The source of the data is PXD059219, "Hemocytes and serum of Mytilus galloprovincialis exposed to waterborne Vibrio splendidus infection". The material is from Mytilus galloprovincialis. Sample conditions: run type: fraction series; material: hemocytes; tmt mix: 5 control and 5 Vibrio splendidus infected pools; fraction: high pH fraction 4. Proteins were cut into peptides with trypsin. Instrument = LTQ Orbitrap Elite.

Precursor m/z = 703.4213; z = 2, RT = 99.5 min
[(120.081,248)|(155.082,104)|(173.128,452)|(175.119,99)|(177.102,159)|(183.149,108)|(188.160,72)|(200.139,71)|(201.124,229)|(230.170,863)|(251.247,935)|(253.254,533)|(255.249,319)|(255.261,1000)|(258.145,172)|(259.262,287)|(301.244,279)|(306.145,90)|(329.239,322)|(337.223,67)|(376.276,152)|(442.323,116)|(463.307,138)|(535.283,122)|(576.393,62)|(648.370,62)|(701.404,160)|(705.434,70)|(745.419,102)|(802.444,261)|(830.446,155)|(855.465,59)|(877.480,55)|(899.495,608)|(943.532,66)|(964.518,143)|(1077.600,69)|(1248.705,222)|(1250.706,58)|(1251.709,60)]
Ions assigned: 376.276 y1, 463.307 y2, 576.393 y3, 705.434 y4, 877.480 y6, 964.518 y7, 1077.600 y8, 329.239 b1, 442.323 b2, 701.404 b5, 830.446 b6, 943.532 b7, 802.444 y5-H2O, 301.244 a1, 258.145 internal-ISG, 230.170 whole tag
Suggested sequence: (+229.16)-VISGDELSK(+229.16) (high)
Modifications: a TMT 6/10/11-plex tag on the N-terminus and a TMT 6/10/11-plex tag on K9; Formula: C56[13C]8H110N12[15N]2O20; Error: +3.6 ppm; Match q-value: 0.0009; From protein: ADF-H domain-containing protein (MGAL_10B009277, A0A8B6CEA7); Protein's organism: Mytilus galloprovincialis; Measured neutral mass: 1404.828 Da; Order taken from the database: G4-D5